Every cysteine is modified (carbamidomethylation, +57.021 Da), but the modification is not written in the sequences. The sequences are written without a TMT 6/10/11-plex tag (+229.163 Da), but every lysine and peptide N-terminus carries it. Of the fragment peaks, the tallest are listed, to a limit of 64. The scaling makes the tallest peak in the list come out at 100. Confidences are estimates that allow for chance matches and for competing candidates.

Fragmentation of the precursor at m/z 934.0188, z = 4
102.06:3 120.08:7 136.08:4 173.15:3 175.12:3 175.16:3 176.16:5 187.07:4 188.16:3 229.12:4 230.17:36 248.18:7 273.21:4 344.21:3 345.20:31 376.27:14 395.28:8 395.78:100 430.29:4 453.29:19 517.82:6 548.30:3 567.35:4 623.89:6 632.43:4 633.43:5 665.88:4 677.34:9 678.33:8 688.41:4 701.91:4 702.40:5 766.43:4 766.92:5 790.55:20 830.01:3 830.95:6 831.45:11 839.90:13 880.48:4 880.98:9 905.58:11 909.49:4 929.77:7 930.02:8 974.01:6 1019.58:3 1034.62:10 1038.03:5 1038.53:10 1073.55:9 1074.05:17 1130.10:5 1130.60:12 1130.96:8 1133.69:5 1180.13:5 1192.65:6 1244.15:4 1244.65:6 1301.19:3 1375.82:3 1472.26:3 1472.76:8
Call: NGFEPASLKEEVGEEAIVELVEN[+0.9840]GKK (0.99)
Modifications: deamidation on N23
Calculated monoisotopic mass: 3732.0645 Da
Precursor mass error: -4.9 ppm
Backbone bonds with an ion: 17 of 25
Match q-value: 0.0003
Precursor neutral mass: 3732.046 Da
Order not fixed by the main ion series: G2-F3, P5-K9, G13-E15, G24-K25
Annotation: Imm-E at 102.06, Imm-F at 120.08, internal GE at 187.07, internal EV at 229.12, cleaved tag at 230.17, b1 at 344.21, y1 at 376.27, y3^2 at 395.78, y4^2 at 453.29, y5^2 at 517.82, b3 at 548.30, y6^2 at 567.35, y7^2 at 623.89, b4 at 677.34, y8^2 at 688.41, b9^2 at 701.91, b9^2+i at 702.40, b10^2 at 766.43, b10^2+i at 766.92, y3 at 790.55, y11^2 at 830.01, b11^2 at 830.95, b12^2 at 880.48, b12^2+i at 880.98, y4 at 905.58, precursor-17^4 at 929.77, precursor-17^4+i at 930.02, y22^3 at 1019.58, y5 at 1034.62, b15^2 at 1038.03, b15^2+i at 1038.53, b16^2 at 1073.55, b16^2+i at 1074.05, b17^2 at 1130.10, b17^2+i at 1130.60, y6 at 1133.69, b19^2 at 1244.15, b19^2+i at 1244.65, y8 at 1375.82, b23^2 at 1472.26, b23^2+i at 1472.76

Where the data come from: The biological source of the sample is Mus musculus. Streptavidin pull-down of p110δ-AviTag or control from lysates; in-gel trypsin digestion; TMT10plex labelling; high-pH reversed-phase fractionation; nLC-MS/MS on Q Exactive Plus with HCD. Conditions of this sample: material: CD4+ T cell blasts; extract: streptavidin affinity purification; mixed: p110δ-AviTag vs control pull-down, unstimulated vs TCR-stimulated. Peptides were generated by digestion with trypsin. Acquired on Q Exactive Plus with HCD.